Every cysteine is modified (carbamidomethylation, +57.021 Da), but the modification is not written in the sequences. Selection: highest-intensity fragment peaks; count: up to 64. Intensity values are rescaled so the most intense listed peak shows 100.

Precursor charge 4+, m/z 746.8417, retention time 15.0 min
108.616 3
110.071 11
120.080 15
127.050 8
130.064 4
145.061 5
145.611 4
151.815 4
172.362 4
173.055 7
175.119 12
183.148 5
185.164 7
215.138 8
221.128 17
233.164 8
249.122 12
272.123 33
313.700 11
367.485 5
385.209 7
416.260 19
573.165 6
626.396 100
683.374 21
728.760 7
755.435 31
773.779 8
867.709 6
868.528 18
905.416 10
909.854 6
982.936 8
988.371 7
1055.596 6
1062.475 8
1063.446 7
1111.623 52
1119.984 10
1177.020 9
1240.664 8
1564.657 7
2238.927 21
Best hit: GDVLTFLDCHCECHEGWLEPLLQR 99%
Modified residues: only the fixed ones | Chemical formula: C129H194N36O40S3 | Bond coverage: 12 of 23 | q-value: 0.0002 | Neutral mass: 2983.338 Da
Marked peaks: 110.071 [immonium H], 120.080 [immonium F], 145.061 [a_2], 173.055 [b_2], 175.119 [y_1], 215.138 [LT internal], 221.128 [TF-CO internal], 249.122 [TF internal], 272.123 [b_3], 313.700 [y_5++], 385.209 [b_4], 416.260 [y_3], 626.396 [y_5], 755.435 [y_6], 868.528 [y_7], 905.416 [y_14-NH3++], 1062.475 [y_16++], 1111.623 [y_9], 1119.984 [y_17++], 1240.664 [y_10], 2238.927 [y_17]

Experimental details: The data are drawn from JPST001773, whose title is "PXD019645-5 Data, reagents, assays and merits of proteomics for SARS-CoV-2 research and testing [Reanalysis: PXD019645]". The protease used was trypsin. Measurements were performed with Orbitrap Fusion Lumos as the instrument.